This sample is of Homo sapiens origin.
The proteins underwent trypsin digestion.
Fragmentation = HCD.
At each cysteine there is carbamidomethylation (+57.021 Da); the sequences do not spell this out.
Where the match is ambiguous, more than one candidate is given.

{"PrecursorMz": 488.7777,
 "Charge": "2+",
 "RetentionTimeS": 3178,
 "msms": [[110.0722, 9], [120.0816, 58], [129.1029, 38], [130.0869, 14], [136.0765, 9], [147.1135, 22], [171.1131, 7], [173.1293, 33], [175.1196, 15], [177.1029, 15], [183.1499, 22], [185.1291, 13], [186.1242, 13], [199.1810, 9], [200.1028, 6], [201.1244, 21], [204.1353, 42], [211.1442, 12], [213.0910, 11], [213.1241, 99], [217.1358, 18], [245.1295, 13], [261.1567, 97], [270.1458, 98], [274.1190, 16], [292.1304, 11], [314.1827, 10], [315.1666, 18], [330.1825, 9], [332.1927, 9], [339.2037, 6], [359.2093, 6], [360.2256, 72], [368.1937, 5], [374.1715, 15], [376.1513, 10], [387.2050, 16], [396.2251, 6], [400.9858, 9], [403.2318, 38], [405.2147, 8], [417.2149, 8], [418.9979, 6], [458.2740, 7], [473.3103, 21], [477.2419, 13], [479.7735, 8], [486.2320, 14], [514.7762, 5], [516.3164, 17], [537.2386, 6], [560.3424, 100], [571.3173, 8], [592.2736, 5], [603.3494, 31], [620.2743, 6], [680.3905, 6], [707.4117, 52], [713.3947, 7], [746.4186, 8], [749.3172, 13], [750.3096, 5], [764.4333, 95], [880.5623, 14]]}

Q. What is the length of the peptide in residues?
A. 10 residues in total.

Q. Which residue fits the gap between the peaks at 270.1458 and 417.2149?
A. Observed difference: 147.0691. Matching residue: phenylalanine (F). Residue mass: 147.0684.

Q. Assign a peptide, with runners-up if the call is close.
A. {"(+42.01)-GLGFSIVGGK": "confident"}

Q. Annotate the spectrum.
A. 120.08 -> imm(F), 129.10 -> y1-H2O, 130.09 -> y1-NH3, 147.11 -> y1, 171.11 -> internal-LG, 173.13 -> internal-SI-CO, 185.13 -> a2, 186.12 -> y2-H2O, 201.12 -> internal-SI, 204.14 -> y2, 213.12 -> b2, 261.16 -> y3, 270.15 -> b3, 274.12 -> internal-GFS-H2O, 292.13 -> internal-GFS, 360.23 -> y4, 405.21 -> internal-LGFS, 417.21 -> b4, 473.31 -> y5, 479.77 -> parent-H2O++, 486.23 -> b5-H2O, 560.34 -> y6, 707.41 -> y7, 746.42 -> y8-H2O, 764.43 -> y8